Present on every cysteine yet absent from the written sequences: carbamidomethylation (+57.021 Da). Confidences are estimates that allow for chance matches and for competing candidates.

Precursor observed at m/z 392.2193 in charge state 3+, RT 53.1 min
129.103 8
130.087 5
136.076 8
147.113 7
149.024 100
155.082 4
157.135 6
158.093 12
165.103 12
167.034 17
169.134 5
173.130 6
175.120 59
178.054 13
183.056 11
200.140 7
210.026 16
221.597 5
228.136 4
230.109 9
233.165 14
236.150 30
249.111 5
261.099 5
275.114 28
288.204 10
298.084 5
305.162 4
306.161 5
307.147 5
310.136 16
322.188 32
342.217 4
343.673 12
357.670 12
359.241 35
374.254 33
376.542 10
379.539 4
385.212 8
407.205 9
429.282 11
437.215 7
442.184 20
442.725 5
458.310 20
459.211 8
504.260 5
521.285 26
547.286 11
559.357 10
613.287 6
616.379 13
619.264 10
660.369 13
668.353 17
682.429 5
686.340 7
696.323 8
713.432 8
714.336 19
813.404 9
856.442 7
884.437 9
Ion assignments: 660.369: y5 | 547.286: y4 | 129.103: y1-H2O | 200.140: a2 | 147.113: y1 | 130.087: y1-NH3 | 228.136: b2
Putative peptide: NLSSLLEDRK
Est. probability: 0.90
Could also be: nothing close
Modified residues: none
Monoisotopic mass: 1173.6354 Da
Precursor mass error: +0.6 ppm
Cleavages seen: 4 of 9
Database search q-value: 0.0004
Protein: ATP synthase subunit b, chloroplastic (atpF, Q8HTL5)
Protein positions: 44-53
Protein's organism: Chlamydomonas reinhardtii
Order taken from the database: N1-L2, S3-L5, E7-R9

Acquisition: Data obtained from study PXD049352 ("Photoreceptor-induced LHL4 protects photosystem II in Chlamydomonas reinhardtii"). The sample comes from Chlamydomonas reinhardtii. Digested with trypsin. Tandem mass spectra were obtained on Orbitrap Exploris 480.